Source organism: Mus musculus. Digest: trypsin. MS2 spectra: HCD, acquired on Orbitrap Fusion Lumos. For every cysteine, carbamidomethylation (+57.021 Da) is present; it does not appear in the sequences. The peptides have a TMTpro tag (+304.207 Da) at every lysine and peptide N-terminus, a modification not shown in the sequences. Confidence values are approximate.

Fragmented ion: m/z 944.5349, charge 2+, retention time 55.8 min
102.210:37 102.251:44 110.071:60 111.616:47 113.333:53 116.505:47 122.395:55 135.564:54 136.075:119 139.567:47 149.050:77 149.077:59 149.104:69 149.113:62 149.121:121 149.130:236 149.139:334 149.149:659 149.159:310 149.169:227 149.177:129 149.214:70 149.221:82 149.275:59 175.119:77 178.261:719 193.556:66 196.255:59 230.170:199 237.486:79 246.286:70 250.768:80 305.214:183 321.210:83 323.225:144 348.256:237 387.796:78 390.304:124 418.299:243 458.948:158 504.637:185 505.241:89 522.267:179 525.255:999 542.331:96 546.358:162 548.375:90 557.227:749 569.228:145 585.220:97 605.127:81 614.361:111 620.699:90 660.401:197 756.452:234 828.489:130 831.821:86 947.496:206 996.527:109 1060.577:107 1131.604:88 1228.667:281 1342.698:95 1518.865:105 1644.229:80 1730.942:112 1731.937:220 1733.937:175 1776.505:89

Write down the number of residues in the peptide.
The peptide is 15 residues long.

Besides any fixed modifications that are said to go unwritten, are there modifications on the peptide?
No, there is none to report.

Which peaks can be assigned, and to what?
136.075: immonium Y, 175.119: y1, 305.214: tag ion, 390.304: a1, 418.299: b1, 505.241: y4-NH3, 522.267: y4, 546.358: b2, 660.401: b3, 828.489: b5, 947.496: y9, 1060.577: y10, 1131.604: y11, 1228.667: y12, 1342.698: y13

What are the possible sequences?
LQNPAITGPAVPYSR
Reliability: firm, 99%

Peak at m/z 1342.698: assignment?
You are looking at y13 at m/z 1342.698, which corresponds to the last 13 residues (NPAITGPAVPYSR), charge 1+.

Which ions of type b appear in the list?
b1, b2, b3 and b5.

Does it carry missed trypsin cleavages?
Missed cleavages: none.